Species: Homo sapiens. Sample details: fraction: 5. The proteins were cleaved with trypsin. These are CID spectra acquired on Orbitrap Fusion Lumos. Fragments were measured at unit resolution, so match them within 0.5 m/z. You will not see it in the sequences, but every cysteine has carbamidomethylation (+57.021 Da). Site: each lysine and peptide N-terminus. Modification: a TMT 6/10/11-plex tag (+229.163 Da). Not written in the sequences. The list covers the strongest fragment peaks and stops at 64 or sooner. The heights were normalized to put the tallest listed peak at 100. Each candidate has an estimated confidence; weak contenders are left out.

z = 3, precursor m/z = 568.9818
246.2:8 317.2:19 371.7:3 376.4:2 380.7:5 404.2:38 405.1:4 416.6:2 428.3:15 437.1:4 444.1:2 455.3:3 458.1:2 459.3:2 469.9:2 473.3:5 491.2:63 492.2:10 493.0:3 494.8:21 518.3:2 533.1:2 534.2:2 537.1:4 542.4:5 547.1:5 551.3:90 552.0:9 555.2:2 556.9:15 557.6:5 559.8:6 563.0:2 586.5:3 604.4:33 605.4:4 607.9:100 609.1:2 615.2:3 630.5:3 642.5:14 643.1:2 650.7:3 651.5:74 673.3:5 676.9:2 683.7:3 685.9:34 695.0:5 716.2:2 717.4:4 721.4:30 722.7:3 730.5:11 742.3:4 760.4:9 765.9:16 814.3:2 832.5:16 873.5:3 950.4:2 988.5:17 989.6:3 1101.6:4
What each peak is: y_3 +AAR at 317.2; y_4 +S at 404.2; y_5 +S at 491.2; y_6 +L at 604.4; y_7 +L at 717.4; y_8 +D at 832.5; b_4 at 673.3; b_5 +S at 760.4; b_6 +L at 873.5; b_7 +D at 988.5; b_7^2 at 494.8; b_8 +L at 1101.6; b_8^2 at 551.3; b_9^2 +L at 607.9; b_10^2 +S at 651.5; b_11^2 +S at 695.0; b_12^2 +A at 730.5; b_13^2 +A at 765.9; b_8-H2O^2 at 542.4; b_10-H2O^2 at 642.5; b_11-H2O^2 at 685.9; b_12-H2O^2 at 721.4; y_4 M+1 at 405.1; y_5 M+1 at 492.2; y_6 M+1 at 605.4; b_7 M+1 at 989.6
Proposed sequence: VDTQSLDLLSSAAR
Conf.: very strong, 99%
PTMs: only the fixed ones; Cleavages seen: 10 of 13; Protein: Prominin-2 (PROM2, Q8N271)